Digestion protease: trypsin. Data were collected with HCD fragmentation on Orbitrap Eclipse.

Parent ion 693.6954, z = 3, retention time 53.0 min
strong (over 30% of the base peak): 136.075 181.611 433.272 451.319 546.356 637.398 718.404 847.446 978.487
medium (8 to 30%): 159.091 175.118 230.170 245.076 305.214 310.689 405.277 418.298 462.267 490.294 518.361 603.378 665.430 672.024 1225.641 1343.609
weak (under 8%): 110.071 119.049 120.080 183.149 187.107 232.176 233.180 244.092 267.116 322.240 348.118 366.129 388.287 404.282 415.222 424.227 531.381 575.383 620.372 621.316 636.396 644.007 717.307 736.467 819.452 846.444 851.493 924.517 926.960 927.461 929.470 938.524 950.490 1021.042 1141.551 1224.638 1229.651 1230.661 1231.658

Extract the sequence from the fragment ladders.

Precursor m/z = 693.6954, charge = 3+, neutral mass = 2078.064 Da.

Series: y; read from: C-terminus; start: water plus a proton (19.018):
y1 451.319: +432.301 = K(+304.21)
y2 637.398: +186.079 = W
y3 736.467: +99.069 = V
y4 851.493: +115.026 = D
y5 938.524: +87.031 = S
What remains between the final y ion and the whole peptide (MH+)? 1140.55 = a gap (residues unknown)

b series, N-terminal end first, starting from the mass of a proton (1.007):
b1 433.272: +432.265 = Q with the terminal +304.21
b2 490.294: +57.022 = G
b3 603.378: +113.084 = L/I
b4 718.404: +115.026 = D
b5 847.446: +129.042 = E
b6 978.487: +131.041 = M
b7 1141.551: +163.064 = Y
b9 1343.609: +202.058 = a gap (could be A + M, or D + S, in either order)
Last b -> MH+ - H2O (whole peptide): 717.45 = a gap (residues unknown)

Matched peptide: (+304.21)-QGLDEMYSDVWK(+304.21). Calculated mass: 2078.064 Da. Caveat: nothing in these steps tells L from I.

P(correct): 99%
Identified fragments: y1 451.319 | y2 637.398 | y3 736.467 | y4 851.493 | y5 938.524 | b1 433.272 | b2 490.294 | b3 603.378 | b4 718.404 | b5 847.446 | b6 978.487 | b7 1141.551 | b9 1343.609 | y2-NH3 620.372 | y2-NH3^2 310.689 | a1 405.277 | a3 575.383 | a5 819.452 | a6 950.490 | internal-DE 245.076 | internal-YSD-H2O 348.118 | internal-YSD 366.129 | immonium Y 136.075 | immonium W 159.091 | whole tag 305.214